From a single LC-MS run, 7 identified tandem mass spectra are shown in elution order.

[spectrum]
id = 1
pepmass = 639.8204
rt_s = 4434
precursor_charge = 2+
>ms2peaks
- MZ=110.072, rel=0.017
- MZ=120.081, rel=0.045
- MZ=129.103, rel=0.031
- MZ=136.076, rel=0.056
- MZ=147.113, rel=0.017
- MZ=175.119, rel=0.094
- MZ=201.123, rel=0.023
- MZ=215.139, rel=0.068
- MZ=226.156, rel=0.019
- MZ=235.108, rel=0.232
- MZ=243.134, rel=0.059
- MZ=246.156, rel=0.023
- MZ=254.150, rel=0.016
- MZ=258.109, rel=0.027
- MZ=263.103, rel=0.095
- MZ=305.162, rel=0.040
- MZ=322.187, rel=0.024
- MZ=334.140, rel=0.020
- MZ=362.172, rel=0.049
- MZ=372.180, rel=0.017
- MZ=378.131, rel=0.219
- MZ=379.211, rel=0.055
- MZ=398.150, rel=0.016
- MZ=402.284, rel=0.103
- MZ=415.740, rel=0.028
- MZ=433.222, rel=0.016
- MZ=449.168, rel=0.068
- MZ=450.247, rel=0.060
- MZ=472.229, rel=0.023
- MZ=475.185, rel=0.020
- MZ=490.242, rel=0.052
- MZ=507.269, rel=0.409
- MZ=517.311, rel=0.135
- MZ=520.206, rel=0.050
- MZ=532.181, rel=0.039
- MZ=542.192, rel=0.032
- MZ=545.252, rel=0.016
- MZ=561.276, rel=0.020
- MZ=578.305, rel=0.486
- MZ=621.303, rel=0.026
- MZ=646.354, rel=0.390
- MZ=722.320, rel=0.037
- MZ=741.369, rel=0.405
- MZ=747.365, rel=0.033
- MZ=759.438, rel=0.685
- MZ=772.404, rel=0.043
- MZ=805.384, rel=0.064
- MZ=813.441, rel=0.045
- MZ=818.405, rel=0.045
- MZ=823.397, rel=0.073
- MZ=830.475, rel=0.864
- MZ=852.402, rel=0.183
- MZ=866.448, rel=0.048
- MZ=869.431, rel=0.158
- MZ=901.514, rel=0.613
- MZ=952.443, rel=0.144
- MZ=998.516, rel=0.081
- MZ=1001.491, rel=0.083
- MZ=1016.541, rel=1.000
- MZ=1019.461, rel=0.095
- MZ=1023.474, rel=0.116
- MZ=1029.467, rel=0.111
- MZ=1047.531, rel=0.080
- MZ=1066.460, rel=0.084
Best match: DFDAALEDVKR (near certain)
Bond coverage: 8 of 10
Assigned peaks:
immonium F 120.081
y1 175.119
internal LE-CO 215.139
a2 235.108
internal LE 243.134
internal DAA 258.109
b2 263.103
internal FDA 334.140
b3 378.131
y3 402.284
y7^2 415.740
b4 449.168
y4 517.311
b5 520.206
y5 646.354
y6 759.438
y7-NH3 813.441
y7 830.475
y8 901.514
y9 1016.541

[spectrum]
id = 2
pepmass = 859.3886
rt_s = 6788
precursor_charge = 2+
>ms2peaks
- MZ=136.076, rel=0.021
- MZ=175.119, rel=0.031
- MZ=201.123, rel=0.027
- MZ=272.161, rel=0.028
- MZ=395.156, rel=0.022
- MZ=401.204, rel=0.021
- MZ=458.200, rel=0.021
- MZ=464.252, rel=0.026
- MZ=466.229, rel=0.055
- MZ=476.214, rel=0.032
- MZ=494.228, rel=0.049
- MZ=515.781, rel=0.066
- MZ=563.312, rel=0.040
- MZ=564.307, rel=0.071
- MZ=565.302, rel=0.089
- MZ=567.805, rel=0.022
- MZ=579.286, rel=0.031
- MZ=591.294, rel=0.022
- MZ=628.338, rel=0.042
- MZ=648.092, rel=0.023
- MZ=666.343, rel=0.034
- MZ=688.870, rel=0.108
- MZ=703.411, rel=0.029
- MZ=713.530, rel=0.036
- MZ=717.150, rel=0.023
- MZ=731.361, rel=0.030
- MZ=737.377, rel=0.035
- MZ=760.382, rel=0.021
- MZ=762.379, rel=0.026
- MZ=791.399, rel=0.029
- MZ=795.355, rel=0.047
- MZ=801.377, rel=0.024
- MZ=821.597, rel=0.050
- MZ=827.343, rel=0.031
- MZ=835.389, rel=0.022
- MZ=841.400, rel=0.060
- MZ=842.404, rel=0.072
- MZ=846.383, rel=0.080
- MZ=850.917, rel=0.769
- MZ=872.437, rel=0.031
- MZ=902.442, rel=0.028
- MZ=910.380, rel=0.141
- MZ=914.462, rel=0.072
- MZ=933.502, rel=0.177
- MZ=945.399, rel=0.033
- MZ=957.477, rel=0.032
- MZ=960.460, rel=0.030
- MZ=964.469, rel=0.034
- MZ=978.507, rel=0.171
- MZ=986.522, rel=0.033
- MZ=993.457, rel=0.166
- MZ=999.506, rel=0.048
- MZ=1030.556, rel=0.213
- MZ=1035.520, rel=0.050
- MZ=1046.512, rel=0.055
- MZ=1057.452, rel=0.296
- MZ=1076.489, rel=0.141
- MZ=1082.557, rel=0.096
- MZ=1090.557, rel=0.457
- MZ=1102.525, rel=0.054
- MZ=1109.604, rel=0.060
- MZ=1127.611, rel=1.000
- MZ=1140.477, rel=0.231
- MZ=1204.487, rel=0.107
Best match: SLAELM(+15.99)FDSEDAM(+15.99)VK (very likely)
Bond coverage: 9 of 14
Assigned peaks:
b2 201.123
b3 272.161
b4 401.204
y4 464.252
y5 579.286
y7-CH4SO 731.361
y7 795.355
y8-CH4SO 846.383
y8 910.380
y9-CH4SO 993.457
y9 1057.452
y10 1204.487

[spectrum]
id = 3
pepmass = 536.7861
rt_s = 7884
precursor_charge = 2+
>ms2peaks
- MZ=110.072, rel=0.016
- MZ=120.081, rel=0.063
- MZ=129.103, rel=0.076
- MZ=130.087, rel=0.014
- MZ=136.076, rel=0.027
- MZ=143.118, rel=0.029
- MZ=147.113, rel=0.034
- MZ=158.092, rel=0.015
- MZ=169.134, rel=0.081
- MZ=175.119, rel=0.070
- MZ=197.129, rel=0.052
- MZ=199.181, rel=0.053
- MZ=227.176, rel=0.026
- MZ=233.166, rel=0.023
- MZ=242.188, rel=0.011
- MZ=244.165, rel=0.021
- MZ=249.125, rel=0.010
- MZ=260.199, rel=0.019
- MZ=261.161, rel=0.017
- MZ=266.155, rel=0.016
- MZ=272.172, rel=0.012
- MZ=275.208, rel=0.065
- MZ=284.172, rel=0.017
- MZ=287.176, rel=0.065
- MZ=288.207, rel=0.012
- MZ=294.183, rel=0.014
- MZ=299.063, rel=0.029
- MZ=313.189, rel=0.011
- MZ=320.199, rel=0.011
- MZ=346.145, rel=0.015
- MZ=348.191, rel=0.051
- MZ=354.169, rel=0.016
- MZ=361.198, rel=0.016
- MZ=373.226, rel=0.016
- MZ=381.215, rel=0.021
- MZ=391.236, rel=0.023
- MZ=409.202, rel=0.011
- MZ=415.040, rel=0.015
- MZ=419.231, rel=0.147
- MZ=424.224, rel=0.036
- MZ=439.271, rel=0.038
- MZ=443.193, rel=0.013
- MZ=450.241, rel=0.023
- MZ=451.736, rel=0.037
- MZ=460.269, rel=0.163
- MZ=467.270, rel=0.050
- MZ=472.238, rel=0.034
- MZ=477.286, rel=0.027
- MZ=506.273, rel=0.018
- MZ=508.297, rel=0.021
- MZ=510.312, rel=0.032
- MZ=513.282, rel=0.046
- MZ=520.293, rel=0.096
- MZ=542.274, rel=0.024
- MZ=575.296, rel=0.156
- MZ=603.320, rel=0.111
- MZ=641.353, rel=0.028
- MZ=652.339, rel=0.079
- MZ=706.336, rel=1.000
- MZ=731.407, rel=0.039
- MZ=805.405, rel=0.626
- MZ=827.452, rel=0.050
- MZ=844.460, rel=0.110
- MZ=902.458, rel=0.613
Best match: AVPVMDVWR (near certain)
Bond coverage: 7 of 8
Assigned peaks:
a2 143.118
y1-NH3 158.092
internal VP-CO 169.134
y1 175.119
internal VP 197.129
internal VMD 346.145
y2 361.198
internal PVMD 443.193
y7^2 451.736
y3 460.269
y4 575.296
y5 706.336
y6 805.405
y7 902.458

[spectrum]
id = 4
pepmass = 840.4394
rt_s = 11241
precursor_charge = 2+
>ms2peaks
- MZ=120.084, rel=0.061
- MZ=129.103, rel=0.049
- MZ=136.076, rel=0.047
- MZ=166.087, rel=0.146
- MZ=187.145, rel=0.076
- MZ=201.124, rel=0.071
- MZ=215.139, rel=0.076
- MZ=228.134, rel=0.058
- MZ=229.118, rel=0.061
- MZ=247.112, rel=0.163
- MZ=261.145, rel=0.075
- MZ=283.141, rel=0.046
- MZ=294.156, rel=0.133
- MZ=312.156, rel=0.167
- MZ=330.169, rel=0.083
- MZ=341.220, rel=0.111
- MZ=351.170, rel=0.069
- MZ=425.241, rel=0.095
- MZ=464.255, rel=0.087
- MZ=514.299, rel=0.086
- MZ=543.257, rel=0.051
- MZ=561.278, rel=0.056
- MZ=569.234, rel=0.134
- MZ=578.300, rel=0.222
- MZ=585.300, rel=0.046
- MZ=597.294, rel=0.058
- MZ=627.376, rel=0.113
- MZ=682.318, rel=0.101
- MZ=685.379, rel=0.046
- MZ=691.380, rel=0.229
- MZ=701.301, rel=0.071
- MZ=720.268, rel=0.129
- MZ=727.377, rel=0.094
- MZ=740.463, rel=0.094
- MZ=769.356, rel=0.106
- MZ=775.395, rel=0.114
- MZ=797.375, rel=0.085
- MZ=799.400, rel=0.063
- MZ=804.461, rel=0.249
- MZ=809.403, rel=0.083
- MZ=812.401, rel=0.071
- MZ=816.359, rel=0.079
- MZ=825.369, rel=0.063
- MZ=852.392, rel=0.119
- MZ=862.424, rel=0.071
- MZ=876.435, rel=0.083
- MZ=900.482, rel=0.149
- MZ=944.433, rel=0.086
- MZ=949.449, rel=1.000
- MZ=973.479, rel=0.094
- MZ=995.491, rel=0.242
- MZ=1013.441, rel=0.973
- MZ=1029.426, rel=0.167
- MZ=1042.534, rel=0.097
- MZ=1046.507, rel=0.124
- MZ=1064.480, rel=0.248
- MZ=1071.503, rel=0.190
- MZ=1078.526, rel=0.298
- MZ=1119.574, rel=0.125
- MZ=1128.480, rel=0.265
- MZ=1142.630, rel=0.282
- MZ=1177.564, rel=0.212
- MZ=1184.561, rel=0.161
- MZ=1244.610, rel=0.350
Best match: VM(+15.99)LNSDSLLLNLM(+15.99)GK (very likely)
Bond coverage: 7 of 14
Assigned peaks:
y1-H2O 129.103
b2 247.112
y3 351.170
y4 464.255
y5-CH4SO 514.299
b5-H2O 543.257
b5 561.278
y5 578.300
y6 691.380
y7-CH4SO 740.463
y7 804.461

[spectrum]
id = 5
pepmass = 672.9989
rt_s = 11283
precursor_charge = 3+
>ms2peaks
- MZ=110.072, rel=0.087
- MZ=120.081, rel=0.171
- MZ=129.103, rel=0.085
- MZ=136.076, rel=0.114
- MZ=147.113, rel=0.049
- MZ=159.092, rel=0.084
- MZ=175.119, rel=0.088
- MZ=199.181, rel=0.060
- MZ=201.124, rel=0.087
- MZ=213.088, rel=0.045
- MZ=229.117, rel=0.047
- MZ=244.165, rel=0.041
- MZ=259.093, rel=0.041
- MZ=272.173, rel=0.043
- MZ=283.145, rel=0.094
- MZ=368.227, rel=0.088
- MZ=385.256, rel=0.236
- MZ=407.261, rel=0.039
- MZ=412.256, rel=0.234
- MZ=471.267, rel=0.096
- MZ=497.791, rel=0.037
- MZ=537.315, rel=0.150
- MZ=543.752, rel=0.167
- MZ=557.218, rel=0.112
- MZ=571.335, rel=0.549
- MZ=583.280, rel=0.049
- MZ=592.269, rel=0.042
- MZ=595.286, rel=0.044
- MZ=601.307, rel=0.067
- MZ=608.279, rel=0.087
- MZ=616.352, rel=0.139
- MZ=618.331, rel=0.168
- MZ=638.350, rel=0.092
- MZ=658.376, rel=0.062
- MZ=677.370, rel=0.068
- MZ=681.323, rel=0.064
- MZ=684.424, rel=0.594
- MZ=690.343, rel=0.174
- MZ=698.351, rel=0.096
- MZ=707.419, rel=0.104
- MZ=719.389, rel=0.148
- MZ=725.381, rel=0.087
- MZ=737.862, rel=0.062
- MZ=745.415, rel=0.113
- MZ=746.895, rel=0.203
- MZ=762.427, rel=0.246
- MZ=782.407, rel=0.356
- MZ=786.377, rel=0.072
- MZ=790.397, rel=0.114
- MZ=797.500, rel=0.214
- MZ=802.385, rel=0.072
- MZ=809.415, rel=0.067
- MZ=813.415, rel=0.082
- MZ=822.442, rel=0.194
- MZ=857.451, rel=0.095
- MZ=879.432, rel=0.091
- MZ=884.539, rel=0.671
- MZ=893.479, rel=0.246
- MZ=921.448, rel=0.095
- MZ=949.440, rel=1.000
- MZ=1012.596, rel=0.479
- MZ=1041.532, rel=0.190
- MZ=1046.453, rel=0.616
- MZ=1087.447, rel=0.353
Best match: EETQSC(+57.02)QAAQSLIWPLR (near certain)
Bond coverage: 8 of 16
Assigned peaks:
immonium W 159.092
y1 175.119
b2 259.093
y3-NH3 368.227
y3 385.256
y8-H2O^2 497.791
b5-H2O 557.218
y4 571.335
y5 684.424
y6 797.500
y7 884.539
y8 1012.596

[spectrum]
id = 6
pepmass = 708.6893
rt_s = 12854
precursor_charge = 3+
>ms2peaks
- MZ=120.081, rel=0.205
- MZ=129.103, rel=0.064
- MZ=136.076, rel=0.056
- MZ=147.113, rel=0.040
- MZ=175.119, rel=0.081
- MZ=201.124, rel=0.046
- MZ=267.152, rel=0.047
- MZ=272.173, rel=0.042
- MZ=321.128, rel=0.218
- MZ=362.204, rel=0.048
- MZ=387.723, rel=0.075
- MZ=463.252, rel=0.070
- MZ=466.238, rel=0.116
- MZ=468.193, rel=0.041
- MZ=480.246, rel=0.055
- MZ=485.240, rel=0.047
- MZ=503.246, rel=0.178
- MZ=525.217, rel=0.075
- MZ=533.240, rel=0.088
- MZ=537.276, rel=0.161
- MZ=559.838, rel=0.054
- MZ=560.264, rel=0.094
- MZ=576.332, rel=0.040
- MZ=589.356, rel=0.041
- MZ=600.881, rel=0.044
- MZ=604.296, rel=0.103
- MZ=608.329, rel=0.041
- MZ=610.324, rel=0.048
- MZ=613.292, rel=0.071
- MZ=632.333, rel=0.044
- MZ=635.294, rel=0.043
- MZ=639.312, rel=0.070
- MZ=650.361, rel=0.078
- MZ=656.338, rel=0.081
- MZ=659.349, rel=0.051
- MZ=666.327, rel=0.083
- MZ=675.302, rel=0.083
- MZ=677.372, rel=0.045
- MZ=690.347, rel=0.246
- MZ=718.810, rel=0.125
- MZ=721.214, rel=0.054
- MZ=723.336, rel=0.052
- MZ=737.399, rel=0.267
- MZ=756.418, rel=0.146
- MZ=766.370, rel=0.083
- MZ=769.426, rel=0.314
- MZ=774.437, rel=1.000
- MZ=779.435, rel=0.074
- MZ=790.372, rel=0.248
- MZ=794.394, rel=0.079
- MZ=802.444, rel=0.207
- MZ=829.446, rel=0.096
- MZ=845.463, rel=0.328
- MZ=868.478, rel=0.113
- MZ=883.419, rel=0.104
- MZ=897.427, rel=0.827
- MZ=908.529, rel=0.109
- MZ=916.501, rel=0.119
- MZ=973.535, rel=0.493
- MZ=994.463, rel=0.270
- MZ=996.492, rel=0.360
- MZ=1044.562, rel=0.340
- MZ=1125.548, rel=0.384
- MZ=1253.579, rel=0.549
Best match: (+42.01)-MFFPSVGGSGAAGAAPTLTSQK (near certain)
Bond coverage: 12 of 21
Assigned peaks:
immonium F 120.081
y1-H2O 129.103
y1 147.113
b2 321.128
y3 362.204
y7^2 387.723
y4 463.252
b3 468.193
y5 576.332
y6 677.372
y7-H2O 756.418
y7 774.437
b7-H2O 790.372
y8 845.463
y9 916.501
y10 973.535
y11 1044.562
Probably mixed in: NKLDANIVQEVC(+57.02)SLAYQR (3+), giving y1 175.119, y3 466.238, y4 537.276, y5 650.361, b6 656.338, y6 737.399, b7 769.426, y7 897.427, y8 996.492

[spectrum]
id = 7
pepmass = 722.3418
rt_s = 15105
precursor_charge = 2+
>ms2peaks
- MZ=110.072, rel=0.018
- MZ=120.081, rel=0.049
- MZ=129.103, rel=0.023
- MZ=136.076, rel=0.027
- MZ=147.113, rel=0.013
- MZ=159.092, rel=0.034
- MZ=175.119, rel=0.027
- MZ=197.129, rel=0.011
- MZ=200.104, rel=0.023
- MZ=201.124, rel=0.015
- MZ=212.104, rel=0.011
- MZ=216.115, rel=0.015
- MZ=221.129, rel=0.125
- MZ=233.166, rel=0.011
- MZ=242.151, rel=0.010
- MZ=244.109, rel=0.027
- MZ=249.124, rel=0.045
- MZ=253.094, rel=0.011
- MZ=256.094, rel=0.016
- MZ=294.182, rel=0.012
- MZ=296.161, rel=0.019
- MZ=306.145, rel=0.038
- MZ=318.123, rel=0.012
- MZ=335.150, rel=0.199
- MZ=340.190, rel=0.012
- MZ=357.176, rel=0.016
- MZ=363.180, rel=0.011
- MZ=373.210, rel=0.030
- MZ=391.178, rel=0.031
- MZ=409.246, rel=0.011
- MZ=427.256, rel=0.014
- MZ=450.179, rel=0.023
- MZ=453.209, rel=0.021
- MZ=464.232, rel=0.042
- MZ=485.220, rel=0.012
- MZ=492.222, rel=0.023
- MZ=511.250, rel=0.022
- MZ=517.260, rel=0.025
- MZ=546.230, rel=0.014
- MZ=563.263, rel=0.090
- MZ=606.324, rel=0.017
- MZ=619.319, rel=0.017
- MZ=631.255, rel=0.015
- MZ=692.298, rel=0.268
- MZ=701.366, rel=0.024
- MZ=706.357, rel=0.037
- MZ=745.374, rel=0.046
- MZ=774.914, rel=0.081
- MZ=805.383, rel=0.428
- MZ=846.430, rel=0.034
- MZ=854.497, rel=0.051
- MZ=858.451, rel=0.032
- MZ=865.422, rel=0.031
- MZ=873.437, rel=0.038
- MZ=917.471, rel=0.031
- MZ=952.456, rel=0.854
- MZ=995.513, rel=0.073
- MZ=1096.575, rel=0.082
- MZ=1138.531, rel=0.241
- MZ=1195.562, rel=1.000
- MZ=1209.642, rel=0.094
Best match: TFGWFIELDC(+57.02)R (near certain)
Bond coverage: 9 of 10
Assigned peaks:
immonium F 120.081
immonium W 159.092
y1 175.119
internal GW-CO 216.115
a2 221.129
internal GW 244.109
b2 249.124
b3 306.145
y2-NH3 318.123
y2 335.150
internal FGW 391.178
y3 450.179
a4 464.232
b4 492.222
y4-NH3 546.230
y4 563.263
y5 692.298
y6 805.383
y7 952.456
y8 1138.531
y9 1195.562

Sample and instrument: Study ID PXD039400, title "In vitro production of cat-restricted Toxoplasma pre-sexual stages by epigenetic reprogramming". Species listed for the study: Homo sapiens and Toxoplasma gondii RH. Conditions of this sample: strain: RH AP2XII-1 mAID / AP2XI-2 mAID; material: infected human foreskin fibroblast cells; genotype: AP2XII-1 and AP2XI-2 conditional double knockdown (auxin-inducible degron); treatment: indole-3-acetic acid (AP2 depletion); time: 48 h; medium: DMEM with 10% fetal bovine serum. The peptides result from digestion with trypsin. Spectra were acquired on Q Exactive HF.